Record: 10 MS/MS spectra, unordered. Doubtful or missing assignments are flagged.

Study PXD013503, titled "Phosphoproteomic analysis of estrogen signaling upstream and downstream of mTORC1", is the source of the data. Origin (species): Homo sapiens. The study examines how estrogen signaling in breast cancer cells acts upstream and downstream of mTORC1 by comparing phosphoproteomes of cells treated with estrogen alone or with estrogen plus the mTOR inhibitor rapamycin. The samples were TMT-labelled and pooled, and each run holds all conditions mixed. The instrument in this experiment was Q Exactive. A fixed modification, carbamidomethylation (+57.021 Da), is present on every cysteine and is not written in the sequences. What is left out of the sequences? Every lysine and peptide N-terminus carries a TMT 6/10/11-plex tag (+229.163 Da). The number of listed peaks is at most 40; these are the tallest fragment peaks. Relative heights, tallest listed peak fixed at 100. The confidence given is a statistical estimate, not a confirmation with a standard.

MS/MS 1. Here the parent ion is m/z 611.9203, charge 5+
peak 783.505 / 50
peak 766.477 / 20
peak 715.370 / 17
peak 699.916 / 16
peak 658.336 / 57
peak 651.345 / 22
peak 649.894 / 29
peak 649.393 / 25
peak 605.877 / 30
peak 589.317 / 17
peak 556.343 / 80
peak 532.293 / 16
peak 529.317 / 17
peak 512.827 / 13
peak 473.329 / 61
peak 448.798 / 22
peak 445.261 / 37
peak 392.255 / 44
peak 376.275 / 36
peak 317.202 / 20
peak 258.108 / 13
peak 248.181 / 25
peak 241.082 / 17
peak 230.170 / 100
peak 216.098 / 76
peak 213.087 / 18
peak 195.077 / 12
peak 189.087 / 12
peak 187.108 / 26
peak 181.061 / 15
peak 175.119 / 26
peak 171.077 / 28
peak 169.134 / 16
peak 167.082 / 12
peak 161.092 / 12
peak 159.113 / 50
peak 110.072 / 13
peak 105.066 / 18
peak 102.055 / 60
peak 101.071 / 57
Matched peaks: -
Candidate: none found

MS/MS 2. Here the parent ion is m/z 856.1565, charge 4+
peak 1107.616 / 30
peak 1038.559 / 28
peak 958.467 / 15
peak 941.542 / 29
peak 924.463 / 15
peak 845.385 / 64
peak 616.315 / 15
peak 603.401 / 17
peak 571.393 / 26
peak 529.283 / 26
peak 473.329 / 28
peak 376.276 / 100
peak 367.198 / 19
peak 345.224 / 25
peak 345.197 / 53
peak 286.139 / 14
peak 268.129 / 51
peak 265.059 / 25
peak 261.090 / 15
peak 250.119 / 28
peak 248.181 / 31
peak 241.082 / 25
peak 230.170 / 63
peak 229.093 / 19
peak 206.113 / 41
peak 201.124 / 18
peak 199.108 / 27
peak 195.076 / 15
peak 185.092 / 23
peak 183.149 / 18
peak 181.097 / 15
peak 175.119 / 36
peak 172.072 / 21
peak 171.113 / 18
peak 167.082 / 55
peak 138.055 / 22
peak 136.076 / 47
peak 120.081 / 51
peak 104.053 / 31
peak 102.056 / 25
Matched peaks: -
Candidate: unassigned

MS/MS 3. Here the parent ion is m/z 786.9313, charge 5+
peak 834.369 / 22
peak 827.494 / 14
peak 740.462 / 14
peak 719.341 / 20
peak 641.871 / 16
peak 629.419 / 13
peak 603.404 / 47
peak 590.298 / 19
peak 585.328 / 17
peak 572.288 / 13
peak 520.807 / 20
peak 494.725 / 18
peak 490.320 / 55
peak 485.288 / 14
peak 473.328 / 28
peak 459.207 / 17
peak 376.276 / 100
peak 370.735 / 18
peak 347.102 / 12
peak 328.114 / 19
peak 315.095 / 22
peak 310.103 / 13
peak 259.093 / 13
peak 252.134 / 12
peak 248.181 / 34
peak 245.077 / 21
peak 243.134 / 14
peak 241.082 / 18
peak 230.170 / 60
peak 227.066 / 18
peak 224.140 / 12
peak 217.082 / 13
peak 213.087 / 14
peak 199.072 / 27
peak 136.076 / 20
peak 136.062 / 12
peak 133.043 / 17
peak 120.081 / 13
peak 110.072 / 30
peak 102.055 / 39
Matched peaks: -
Candidate: unidentified

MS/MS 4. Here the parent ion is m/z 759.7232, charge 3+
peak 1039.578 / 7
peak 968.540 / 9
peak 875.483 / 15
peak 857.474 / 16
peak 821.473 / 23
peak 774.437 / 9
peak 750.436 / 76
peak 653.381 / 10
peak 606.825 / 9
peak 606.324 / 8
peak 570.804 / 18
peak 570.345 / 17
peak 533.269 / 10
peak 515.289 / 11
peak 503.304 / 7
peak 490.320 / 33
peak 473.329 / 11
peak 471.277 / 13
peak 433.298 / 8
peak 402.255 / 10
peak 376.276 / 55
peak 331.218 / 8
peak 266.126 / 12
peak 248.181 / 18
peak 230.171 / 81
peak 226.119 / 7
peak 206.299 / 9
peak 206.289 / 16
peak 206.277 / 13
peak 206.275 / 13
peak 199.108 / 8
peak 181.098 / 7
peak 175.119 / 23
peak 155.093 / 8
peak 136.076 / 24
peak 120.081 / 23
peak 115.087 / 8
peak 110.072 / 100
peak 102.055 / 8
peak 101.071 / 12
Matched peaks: 101.071 = immonium Q, 110.072 = immonium H, 120.081 = immonium F, 136.076 = immonium Y, 230.171 = whole tag, 266.126 = internal HQ, 331.218 = b1, 376.276 = y1, 402.255 = b2, 471.277 = b3-H3PO4, 490.320 = y2, 570.345 = b4-H3PO4, 570.804 = b9-H3PO4++, 606.324 = b10-H3PO4++, 606.825 = b10-H3PO4++ isotope, 653.381 = y3, 750.436 = y4, 774.437 = b6-H3PO4, 821.473 = y5, 875.483 = b7-H3PO4, 968.540 = y6, 1039.578 = y7
Candidate: TAS[+79.9663]VFGTHQAFAPYNK
Match probability: 98%
Also possible: none close

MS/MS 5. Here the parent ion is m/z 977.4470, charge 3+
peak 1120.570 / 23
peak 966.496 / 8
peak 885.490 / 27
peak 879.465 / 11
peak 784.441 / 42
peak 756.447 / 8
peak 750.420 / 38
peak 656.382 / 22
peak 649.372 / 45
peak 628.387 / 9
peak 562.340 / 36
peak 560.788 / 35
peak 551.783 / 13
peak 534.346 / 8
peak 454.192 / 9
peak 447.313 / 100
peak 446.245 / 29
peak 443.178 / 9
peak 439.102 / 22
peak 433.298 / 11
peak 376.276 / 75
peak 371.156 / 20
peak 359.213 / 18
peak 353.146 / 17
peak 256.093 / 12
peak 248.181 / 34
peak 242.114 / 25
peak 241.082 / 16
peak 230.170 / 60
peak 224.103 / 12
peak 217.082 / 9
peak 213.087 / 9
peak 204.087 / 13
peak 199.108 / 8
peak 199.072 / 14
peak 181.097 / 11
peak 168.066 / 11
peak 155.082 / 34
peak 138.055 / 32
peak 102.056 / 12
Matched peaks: -
Candidate: unknown

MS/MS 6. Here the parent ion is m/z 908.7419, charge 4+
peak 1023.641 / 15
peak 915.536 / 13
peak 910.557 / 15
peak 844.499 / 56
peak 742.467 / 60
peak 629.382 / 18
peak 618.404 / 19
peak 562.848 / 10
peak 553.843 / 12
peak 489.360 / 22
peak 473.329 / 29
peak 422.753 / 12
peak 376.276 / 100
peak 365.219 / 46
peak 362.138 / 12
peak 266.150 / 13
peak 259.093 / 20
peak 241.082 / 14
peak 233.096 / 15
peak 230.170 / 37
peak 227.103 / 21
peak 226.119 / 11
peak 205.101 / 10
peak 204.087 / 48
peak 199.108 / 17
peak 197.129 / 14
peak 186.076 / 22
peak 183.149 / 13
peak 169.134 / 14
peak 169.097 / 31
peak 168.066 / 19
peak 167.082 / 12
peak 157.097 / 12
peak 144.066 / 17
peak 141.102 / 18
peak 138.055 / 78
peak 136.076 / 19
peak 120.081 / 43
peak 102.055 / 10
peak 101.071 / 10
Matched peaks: -
Candidate: no peptide assigned

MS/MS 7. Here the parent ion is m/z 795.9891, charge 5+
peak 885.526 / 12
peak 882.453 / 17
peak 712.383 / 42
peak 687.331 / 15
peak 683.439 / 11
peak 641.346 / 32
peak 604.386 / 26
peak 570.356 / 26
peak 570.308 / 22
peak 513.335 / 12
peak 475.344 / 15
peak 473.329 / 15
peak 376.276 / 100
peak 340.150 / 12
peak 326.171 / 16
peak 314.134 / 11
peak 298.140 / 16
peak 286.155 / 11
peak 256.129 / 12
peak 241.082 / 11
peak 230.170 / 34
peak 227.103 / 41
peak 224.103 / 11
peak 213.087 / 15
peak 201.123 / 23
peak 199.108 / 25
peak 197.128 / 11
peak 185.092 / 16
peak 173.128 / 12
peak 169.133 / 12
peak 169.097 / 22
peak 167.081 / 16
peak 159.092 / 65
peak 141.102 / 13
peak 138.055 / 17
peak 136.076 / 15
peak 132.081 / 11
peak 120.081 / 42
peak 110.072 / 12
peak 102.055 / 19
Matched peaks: -
Candidate: unassigned

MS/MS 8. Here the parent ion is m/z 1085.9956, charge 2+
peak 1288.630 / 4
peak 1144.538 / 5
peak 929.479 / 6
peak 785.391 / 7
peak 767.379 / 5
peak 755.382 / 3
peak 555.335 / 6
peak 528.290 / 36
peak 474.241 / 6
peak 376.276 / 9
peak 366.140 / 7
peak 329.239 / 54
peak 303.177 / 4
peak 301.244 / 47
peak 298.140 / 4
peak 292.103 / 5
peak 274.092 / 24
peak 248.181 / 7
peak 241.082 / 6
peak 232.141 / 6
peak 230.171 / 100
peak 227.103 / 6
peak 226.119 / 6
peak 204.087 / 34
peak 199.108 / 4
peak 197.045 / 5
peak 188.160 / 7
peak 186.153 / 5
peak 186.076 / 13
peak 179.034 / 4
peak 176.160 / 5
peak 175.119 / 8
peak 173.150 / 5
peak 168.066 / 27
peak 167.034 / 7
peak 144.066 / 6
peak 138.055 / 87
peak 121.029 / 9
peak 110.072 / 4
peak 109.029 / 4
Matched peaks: -
Candidate: no confident match

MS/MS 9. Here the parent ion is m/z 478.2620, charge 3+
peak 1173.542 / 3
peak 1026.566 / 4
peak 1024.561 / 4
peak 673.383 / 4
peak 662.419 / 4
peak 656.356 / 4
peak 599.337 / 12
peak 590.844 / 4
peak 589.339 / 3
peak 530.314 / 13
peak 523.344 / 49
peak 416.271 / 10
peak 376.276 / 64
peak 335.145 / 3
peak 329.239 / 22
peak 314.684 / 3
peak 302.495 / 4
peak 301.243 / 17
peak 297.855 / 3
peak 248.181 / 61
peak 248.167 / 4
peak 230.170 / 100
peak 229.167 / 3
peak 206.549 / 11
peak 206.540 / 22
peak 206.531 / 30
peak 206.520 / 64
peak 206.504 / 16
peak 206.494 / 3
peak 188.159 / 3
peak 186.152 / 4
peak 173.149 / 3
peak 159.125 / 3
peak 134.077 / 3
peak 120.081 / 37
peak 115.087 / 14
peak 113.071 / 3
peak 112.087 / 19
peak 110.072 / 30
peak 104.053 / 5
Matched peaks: 112.087 = immonium R-NH3, 120.081 = immonium F, 230.170 = whole tag, 301.243 = a1, 329.239 = b1, 376.276 = y1, 416.271 = b2, 523.344 = y2, 530.314 = b3, 599.337 = b4-H3PO4, 656.356 = b5-H3PO4, 662.419 = y3-NH3
Candidate: VSNS[+79.9663]GRFK
Match probability: 99%
Also possible: none close

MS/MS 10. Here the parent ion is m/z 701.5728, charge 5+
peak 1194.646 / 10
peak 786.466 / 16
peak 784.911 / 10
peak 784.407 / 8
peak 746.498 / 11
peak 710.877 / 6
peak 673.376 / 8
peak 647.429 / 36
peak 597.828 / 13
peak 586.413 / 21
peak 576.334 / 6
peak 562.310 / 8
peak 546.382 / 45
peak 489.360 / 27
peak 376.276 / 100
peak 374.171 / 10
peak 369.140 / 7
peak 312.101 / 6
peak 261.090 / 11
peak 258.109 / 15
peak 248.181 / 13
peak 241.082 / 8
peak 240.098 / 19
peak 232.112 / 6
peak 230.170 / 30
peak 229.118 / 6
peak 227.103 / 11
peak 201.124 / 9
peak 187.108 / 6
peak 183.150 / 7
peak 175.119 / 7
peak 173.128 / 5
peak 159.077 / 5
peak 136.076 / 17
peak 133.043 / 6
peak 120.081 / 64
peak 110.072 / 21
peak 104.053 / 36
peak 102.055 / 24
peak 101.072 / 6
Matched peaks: -
Candidate: no reliable match